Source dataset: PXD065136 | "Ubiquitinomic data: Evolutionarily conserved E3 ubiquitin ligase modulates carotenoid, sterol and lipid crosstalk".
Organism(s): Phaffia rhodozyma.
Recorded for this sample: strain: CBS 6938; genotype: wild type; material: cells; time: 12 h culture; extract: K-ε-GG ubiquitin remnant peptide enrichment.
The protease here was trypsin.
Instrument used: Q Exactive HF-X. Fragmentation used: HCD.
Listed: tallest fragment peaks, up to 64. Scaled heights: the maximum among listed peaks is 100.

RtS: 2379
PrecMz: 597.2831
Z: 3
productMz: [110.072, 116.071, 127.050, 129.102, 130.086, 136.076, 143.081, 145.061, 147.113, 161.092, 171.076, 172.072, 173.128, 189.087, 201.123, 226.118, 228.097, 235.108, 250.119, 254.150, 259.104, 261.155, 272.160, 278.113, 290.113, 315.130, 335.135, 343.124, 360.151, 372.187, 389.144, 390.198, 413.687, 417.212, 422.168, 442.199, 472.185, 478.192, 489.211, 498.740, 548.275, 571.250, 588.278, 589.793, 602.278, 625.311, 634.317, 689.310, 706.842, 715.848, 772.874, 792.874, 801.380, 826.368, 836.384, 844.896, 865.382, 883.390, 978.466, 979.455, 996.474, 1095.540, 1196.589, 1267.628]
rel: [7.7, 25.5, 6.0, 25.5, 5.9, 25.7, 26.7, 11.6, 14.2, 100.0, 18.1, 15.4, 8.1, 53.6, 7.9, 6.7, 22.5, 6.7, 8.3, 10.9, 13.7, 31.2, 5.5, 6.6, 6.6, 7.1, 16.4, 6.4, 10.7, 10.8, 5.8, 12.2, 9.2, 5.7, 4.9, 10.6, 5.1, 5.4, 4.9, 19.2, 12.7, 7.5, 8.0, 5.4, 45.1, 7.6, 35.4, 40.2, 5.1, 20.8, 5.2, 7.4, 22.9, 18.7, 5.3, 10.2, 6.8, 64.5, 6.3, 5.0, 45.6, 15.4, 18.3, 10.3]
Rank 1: TSGNYATVIGHSPDENK, high, 99%
Cleavages seen: 15 of 16 | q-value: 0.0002 | Residues the ladder does not order: P13-D14
Peaks accounted for:
m/z 110.07: immonium H
m/z 127.05: int(SG-H2O)
m/z 129.10: y(1)-H2O+
m/z 130.09: y(1)-NH3+
m/z 136.08: immonium Y
m/z 145.06: int(SG)
m/z 147.11: y(1)+
m/z 161.09: a(2)+
m/z 171.08: b(2)-H2O+
m/z 172.07: int(GN)
m/z 173.13: int(TV-CO)
m/z 189.09: b(2)+
m/z 201.12: int(TV)
m/z 228.10: b(3)-H2O+
m/z 235.11: int(YA)
m/z 250.12: int(NY-CO)
m/z 254.15: int(ATV-H2O)
m/z 259.10: int(SGN)
m/z 261.16: y(2)+
m/z 272.16: int(ATV)
m/z 278.11: int(NY)
m/z 335.14: int(GNY)
m/z 343.12: b(4)-NH3+
m/z 360.15: b(4)+
m/z 372.19: y(3)-H2O+
m/z 390.20: y(3)+
m/z 413.69: y(7)++
m/z 422.17: int(SGNY)
m/z 442.20: y(8)++
m/z 498.74: y(9)++
m/z 548.28: y(10)++
m/z 589.79: y(11)-H2O++
m/z 602.28: y(5)+
m/z 625.31: y(12)-H2O++
m/z 634.32: y(12)++
m/z 689.31: y(6)+
m/z 706.84: y(13)-H2O++
m/z 715.85: y(13)++
m/z 772.87: y(14)++
m/z 792.87: y(15)-NH3++
m/z 801.38: y(15)++
m/z 826.37: y(7)+
m/z 836.38: y(16)-NH3++
m/z 844.90: y(16)++
m/z 865.38: y(8)-H2O+
m/z 883.39: y(8)+
m/z 978.47: y(9)-H2O+
m/z 979.46: y(9)-NH3+
m/z 996.47: y(9)+
m/z 1095.54: y(10)+
m/z 1196.59: y(11)+
m/z 1267.63: y(12)+